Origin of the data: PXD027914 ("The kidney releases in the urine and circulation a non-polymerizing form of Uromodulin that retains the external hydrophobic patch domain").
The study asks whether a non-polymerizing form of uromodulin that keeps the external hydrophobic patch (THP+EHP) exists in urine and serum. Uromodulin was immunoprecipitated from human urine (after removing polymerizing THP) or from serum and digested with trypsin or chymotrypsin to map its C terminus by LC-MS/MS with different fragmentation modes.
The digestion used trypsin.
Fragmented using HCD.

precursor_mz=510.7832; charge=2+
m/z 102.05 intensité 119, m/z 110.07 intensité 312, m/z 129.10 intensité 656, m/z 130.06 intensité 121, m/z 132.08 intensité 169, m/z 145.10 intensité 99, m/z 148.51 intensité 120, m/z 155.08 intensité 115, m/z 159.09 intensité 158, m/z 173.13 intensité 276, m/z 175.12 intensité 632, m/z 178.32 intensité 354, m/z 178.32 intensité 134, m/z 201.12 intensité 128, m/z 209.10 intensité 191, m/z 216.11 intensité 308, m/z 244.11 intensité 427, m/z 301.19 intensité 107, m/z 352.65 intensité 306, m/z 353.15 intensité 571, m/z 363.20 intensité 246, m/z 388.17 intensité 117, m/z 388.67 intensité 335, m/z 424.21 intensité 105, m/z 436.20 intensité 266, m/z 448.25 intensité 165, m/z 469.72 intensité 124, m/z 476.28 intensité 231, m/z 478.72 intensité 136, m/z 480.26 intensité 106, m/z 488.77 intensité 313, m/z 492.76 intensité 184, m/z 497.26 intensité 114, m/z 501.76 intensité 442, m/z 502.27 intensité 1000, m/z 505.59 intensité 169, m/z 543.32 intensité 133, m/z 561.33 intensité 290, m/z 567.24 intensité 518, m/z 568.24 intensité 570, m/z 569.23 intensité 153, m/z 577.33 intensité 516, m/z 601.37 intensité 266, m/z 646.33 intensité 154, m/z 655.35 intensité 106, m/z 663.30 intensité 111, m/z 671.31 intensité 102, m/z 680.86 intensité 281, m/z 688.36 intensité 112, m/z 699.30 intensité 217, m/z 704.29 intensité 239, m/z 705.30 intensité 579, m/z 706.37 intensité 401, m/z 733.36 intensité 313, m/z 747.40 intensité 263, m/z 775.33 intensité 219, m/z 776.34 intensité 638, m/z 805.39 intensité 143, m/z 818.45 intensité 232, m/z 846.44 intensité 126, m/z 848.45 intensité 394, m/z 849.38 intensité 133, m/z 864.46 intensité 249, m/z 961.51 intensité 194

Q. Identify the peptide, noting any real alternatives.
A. RGYTPASIR
Certainty: very strong, 99%

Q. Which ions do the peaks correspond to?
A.
ion	m/z
y1	175.12
precursor-NH3++	502.27
y5	543.32
b6	646.33
b7	733.36
a8	818.45
b8	846.44
y8	864.46